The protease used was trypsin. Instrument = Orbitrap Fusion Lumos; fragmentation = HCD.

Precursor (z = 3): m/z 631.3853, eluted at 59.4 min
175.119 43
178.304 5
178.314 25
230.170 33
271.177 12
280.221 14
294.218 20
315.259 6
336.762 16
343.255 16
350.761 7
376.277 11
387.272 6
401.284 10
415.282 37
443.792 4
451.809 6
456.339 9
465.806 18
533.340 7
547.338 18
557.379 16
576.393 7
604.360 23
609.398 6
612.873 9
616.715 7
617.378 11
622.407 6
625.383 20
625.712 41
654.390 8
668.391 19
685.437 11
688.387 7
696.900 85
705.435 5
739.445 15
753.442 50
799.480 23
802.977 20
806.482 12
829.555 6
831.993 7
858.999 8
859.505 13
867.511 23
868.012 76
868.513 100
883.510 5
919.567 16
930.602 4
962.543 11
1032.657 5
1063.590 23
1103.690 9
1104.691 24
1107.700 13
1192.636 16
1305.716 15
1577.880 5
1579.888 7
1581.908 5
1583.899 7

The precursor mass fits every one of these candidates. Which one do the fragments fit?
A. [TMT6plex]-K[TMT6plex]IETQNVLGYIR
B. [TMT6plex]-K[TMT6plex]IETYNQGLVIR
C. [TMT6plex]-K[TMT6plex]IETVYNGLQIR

Candidate B. b and y ions matched to peaks: 13 for A, 21 for B and 13 for C.

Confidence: almost certain
Peak identities: 175.119 = y1; 230.170 = cleaved tag; 271.177 = y2-NH3; 294.218 = b1++; 350.761 = b2++; 387.272 = y3; 415.282 = b3++; 465.806 = b4++; 547.338 = b5++; 557.379 = y5; 604.360 = b6++; 625.383 = precursor-H2O+++; 625.712 = precursor-NH3+++; 668.391 = b7++; 685.437 = y6; 688.387 = b8-NH3++; 696.900 = b8++; 753.442 = b9++; 799.480 = y7; 802.977 = b10++; 829.555 = b3; 930.602 = b4; 962.543 = y8; 1063.590 = y9; 1192.636 = y10; 1305.716 = y11
Looks chimeric with: [TMT6plex]-LLTETVK[TMT6plex] [z=2] - 376.277 = y1; 456.339 = b2; 576.393 = y3; 705.435 = y4; 806.482 = y5; 919.567 = y6